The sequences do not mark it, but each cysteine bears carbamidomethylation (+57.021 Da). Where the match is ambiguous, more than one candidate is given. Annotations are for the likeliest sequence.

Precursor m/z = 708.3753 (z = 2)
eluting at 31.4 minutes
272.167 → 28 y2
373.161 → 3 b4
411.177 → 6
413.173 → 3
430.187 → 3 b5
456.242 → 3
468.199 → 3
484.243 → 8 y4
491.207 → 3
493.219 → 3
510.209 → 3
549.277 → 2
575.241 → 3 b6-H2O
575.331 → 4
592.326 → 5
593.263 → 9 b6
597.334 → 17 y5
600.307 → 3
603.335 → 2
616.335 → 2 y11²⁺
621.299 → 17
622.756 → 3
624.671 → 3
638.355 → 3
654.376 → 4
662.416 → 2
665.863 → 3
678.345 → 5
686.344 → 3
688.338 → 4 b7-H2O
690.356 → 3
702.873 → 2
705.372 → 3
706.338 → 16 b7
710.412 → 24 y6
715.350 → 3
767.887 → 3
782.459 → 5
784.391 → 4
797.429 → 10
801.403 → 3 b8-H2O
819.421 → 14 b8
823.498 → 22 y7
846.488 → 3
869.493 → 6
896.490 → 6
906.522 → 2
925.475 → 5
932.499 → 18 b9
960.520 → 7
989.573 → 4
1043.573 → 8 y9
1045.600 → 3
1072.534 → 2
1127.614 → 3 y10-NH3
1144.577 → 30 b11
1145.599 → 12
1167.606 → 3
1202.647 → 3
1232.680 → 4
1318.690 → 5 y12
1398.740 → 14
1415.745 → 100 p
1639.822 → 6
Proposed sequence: PSSTGYLILPDPR
Assignment confidence: very high
Share of listed intensity explained: 62% | Cleavages seen: 9 of 12 | Organism: Periconia digitata | Order not fixed by the main ion series: S3-T4, P10-D11, P12-R13

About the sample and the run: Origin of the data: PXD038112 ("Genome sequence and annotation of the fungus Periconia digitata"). The biological source of the sample is Periconia digitata. Sample conditions: strain: Y3 (CNCM I-4278); material: mycelium. The peptides come from proteins digested with trypsin. Run on timsTOF Pro.